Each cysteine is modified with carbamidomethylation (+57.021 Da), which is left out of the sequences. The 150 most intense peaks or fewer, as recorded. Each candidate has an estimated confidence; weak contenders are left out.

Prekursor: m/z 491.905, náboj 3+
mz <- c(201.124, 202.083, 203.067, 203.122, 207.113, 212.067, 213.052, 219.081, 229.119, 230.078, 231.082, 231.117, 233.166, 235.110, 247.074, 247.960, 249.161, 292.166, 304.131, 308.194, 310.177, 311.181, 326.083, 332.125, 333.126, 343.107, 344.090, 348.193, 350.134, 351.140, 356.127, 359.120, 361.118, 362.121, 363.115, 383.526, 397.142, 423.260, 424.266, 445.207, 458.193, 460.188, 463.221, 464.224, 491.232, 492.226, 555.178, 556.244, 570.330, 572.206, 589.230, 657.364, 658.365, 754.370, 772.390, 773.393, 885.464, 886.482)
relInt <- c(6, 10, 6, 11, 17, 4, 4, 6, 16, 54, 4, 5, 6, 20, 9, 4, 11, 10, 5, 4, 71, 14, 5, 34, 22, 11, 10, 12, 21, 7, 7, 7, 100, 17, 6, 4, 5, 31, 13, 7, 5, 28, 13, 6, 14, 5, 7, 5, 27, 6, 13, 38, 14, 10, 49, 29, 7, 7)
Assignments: 310.177 y2, 423.260 y3, 570.330 y4, 657.364 y5, 772.390 y6, 230.078 b2, 361.118 b3, 460.188 b4, 589.230 b5, 292.166 y2-H2O, 212.067 b2-H2O, 213.052 b2-NH3, 343.107 b3-H2O, 344.090 b3-NH3, 572.206 b5-NH3, 202.083 a2, 201.124 internal VE-CO, 203.067 internal DS, 203.122 internal MV-CO, 207.113 internal SF-CO, 219.081 internal DM-CO, 229.119 internal VE, 231.117 internal MV, 235.110 internal SF, 247.074 internal DM, 332.125 internal DSF-H2O, 348.193 internal SFL, 350.134 internal DSF, 463.221 internal IDSF, 231.082 b2 isotope, 311.181 y2 isotope, 351.140 internal DSF isotope, 362.121 b3 isotope, 424.266 y3 isotope, 464.224 internal IDSF isotope, 658.365 y5 isotope, 773.393 y6 isotope
Sequence: NDMVEIDSFLYK, probability 99%
Modifications: none | Elemental formula: C66H100N14O22S | Share of listed intensity explained: 83% | Cleavages seen: 9 of 11 | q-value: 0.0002 | From protein: Basic juvenile hormone-suppressible protein 1 (LOC113509921, A0A6J1WF64) | Location: 556-567 | Protein's organism: Galleria mellonella | Precursor neutral mass: 1472.693 Da

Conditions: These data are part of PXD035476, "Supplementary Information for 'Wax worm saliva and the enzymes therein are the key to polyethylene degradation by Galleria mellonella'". This one is from Galleria mellonella. Sample conditions: material: saliva; time: larva; medium: beeswax. The protease used was trypsin. Acquisition was done on Q Exactive HF.